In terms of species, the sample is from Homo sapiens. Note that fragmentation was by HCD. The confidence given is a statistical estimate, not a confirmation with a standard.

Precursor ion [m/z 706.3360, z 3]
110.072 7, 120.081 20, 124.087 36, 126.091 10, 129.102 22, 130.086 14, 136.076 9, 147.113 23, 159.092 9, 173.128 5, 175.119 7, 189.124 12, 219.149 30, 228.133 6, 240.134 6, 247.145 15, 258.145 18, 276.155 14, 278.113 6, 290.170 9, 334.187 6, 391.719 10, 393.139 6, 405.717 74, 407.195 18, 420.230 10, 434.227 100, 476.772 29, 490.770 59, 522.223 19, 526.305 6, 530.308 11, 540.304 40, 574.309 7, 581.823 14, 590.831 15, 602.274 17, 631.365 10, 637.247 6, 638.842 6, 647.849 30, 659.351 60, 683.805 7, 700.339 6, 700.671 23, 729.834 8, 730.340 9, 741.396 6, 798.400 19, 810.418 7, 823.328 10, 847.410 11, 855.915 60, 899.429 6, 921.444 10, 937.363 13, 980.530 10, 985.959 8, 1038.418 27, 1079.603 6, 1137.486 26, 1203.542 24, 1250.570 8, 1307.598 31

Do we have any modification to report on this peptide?
Yes, this peptide carries acetylation on the N-terminus.

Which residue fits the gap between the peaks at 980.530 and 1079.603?
The residue mass of valine (V) is 99.068, which matches the gap of 99.073.

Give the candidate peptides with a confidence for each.
(+42.01)-KYPIEHGIVTNWDDMEK 99%

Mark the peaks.
434.227 -> b(7)^2+, 405.717 -> b(6)^2+, 855.915 -> b(14)^2+, 490.770 -> b(8)^2+, 540.304 -> b(9)^2+, 1307.598 -> y(11), 647.849 -> b(11)^2+, 1038.418 -> y(8), 1137.486 -> y(9), 147.113 -> y(1), 700.671 -> precursor-NH3^3+, 129.102 -> y(1)-H2O, 798.400 -> b(13)^2+, 522.223 -> y(4), 407.195 -> y(3), 258.145 -> y(2)-H2O, 590.831 -> b(10)^2+, 130.086 -> y(1)-NH3, 276.155 -> y(2), 581.823 -> b(10)-H2O^2+, 937.363 -> y(7), 847.410 -> b(14)-NH3^2+, 921.444 -> b(15)^2+, 823.328 -> y(6), 980.530 -> b(8), 159.092 -> imm. W, 136.076 -> imm. Y, 985.959 -> b(16)^2+, 1250.570 -> y(10), 110.072 -> imm. H, 810.418 -> b(6), 526.305 -> b(4)-H2O, 1079.603 -> b(9), 700.339 -> precursor-H2O^3+, 638.842 -> b(11)-H2O^2+, 637.247 -> y(5)

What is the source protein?
Actin, cytoplasmic 2 (ACTG1, P63261), residues 68 to 84 (shared; other genes: 1).

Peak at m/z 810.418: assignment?
m/z 810.418 is identified as b(6), representing the first 6 residues (KYPIEH), charge 1+.